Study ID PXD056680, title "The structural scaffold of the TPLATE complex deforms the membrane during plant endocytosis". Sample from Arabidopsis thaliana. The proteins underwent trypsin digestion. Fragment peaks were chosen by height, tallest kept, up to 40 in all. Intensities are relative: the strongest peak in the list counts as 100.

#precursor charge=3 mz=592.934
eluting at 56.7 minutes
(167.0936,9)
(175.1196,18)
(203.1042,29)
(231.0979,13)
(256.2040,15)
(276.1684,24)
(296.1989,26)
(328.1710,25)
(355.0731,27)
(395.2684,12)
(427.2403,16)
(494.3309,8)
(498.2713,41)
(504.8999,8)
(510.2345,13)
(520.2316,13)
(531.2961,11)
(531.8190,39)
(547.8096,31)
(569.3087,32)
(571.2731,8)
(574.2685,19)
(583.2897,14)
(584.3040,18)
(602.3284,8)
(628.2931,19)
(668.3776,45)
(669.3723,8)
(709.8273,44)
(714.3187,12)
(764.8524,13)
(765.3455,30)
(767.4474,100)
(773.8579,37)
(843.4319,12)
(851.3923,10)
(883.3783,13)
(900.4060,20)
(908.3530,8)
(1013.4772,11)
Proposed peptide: TEQYNQLWH[Carbamidomethyl]GC[Carbamidomethyl]QR
Confidence: medium
Precursor neutral mass: 1775.780 Da
Peak annotations: y1 175.1196; a2 203.1042; b2 231.0979; y4 520.2316; y8^2+ 571.2731; y9^2+ 628.2931; y10^2+ 709.8273; y5 714.3187; y11-NH3^2+ 765.3455; y11^2+ 773.8579; y7 1013.4772